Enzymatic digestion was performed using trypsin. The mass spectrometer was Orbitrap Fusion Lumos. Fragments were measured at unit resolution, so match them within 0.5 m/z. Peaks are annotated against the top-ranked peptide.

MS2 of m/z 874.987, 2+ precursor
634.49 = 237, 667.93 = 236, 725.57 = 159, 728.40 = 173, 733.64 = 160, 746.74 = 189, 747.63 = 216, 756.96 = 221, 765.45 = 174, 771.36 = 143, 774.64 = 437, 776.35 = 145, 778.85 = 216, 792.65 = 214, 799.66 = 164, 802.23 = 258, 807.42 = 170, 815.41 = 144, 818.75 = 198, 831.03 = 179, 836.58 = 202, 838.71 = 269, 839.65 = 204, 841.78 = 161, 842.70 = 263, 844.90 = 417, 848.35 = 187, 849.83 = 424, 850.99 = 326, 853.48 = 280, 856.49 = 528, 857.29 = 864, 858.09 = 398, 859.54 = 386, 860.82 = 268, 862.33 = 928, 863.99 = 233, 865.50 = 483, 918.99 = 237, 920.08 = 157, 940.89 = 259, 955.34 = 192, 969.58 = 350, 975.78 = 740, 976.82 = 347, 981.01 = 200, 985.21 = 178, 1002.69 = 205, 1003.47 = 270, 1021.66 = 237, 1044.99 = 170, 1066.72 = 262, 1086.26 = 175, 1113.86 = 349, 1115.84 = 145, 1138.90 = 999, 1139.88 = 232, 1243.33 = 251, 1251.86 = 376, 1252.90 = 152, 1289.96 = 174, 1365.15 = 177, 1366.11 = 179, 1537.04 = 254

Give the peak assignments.
y6 = 634.49 | y7 +I = 747.63 | y9 +LD = 975.78 | y10 +Y = 1138.90 | y11 +L = 1251.86 | y14 +GDL = 1537.04 | y15++ +V = 818.75 | b7 = 774.64 | b9 +LD = 1002.69 | b10 +I = 1115.84 | parent-H2O++ = 865.50 | y9 M+1 = 976.82 | y10 M+1 = 1139.88 | y11 M+1 = 1252.90

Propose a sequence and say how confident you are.
1) LVGDLLYLDISTLEGK: almost certain, 99%

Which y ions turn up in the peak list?
y6, y7, y9, y10, y11, y14 and y15.